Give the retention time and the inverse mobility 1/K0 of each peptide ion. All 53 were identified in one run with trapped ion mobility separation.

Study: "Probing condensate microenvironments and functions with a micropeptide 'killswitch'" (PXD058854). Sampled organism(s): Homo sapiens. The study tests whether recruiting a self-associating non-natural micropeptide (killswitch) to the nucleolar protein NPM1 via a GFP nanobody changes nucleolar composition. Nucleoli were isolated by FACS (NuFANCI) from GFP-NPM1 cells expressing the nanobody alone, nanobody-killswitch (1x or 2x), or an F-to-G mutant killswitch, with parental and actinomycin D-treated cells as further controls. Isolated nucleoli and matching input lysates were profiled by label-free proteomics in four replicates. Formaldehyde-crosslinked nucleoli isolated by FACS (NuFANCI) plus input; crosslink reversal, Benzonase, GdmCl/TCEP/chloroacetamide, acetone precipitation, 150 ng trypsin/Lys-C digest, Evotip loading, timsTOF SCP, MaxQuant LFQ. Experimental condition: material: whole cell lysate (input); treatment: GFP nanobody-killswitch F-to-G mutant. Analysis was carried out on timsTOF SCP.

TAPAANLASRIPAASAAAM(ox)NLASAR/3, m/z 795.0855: 40.2 min, 1/K0 1.084
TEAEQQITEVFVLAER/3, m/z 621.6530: 50.7 min, 1/K0 0.875
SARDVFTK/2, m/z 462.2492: 13.9 min, 1/K0 0.801
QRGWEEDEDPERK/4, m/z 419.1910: 13.6 min, 1/K0 0.715
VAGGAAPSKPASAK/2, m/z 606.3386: 11.0 min, 1/K0 0.959
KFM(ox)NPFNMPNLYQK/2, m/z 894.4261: 41.3 min, 1/K0 1.113
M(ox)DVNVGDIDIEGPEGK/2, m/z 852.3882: 40.3 min, 1/K0 1.041
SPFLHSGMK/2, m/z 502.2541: 18.7 min, 1/K0 0.857
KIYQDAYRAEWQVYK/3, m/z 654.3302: 29.3 min, 1/K0 0.904
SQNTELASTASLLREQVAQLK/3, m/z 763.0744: 46.5 min, 1/K0 1.043
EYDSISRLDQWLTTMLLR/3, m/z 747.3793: 63.5 min, 1/K0 0.990
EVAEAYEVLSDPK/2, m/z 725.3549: 33.2 min, 1/K0 1.022
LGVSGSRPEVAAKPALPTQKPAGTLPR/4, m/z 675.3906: 27.9 min, 1/K0 0.996
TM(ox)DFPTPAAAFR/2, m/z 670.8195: 37.3 min, 1/K0 0.954
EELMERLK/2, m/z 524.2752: 22.5 min, 1/K0 0.859
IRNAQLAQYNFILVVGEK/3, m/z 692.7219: 46.3 min, 1/K0 0.972
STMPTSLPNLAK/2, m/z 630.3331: 34.8 min, 1/K0 0.946
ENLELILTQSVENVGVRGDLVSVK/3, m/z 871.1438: 57.3 min, 1/K0 1.092
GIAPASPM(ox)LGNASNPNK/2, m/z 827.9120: 24.2 min, 1/K0 1.052
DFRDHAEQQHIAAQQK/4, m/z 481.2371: 13.5 min, 1/K0 0.821
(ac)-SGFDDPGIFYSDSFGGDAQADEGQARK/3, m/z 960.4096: 46.3 min, 1/K0 1.044
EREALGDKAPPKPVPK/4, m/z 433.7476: 13.9 min, 1/K0 0.789
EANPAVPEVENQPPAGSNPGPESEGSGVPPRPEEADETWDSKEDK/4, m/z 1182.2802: 31.3 min, 1/K0 1.009
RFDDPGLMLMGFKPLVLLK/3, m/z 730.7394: 60.6 min, 1/K0 1.065
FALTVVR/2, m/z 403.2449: 33.9 min, 1/K0 0.761
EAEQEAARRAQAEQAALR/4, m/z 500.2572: 19.0 min, 1/K0 0.839
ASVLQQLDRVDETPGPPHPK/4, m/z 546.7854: 34.3 min, 1/K0 0.810
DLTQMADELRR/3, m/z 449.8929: 35.6 min, 1/K0 0.744
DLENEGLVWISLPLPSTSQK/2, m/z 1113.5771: 61.1 min, 1/K0 1.264
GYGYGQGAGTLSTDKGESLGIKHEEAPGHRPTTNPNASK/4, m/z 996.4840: 21.6 min, 1/K0 1.177
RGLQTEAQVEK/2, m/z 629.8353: 13.4 min, 1/K0 0.947
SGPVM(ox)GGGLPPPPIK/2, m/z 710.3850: 32.2 min, 1/K0 0.982
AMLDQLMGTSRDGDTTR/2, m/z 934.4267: 34.8 min, 1/K0 1.161
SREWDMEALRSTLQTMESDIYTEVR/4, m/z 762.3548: 61.0 min, 1/K0 0.976
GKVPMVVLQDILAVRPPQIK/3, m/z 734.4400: 55.2 min, 1/K0 0.982
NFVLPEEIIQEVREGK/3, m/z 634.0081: 52.8 min, 1/K0 0.855
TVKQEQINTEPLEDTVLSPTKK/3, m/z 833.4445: 33.7 min, 1/K0 1.063
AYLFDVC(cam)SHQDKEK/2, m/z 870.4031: 28.5 min, 1/K0 1.100
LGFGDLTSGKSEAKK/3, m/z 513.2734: 25.3 min, 1/K0 0.775
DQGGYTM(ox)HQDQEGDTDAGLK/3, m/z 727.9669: 15.4 min, 1/K0 0.884
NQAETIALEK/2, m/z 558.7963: 21.3 min, 1/K0 0.883
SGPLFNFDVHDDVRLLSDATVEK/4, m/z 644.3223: 51.6 min, 1/K0 0.881
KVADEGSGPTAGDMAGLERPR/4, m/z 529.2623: 22.7 min, 1/K0 0.878
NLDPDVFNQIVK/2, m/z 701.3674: 44.6 min, 1/K0 0.971
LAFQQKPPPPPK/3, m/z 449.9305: 21.2 min, 1/K0 0.813
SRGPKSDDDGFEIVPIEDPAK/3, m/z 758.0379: 36.3 min, 1/K0 0.863
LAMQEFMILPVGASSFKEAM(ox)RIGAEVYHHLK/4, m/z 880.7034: 62.3 min, 1/K0 1.141
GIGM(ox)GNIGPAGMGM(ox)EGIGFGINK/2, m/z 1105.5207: 43.1 min, 1/K0 1.243
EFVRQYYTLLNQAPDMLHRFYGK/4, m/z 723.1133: 51.4 min, 1/K0 0.933
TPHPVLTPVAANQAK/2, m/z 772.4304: 22.7 min, 1/K0 1.040
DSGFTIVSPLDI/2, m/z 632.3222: 60.6 min, 1/K0 0.932
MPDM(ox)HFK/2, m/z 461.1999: 23.1 min, 1/K0 0.791
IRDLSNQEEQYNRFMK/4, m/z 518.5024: 26.7 min, 1/K0 0.793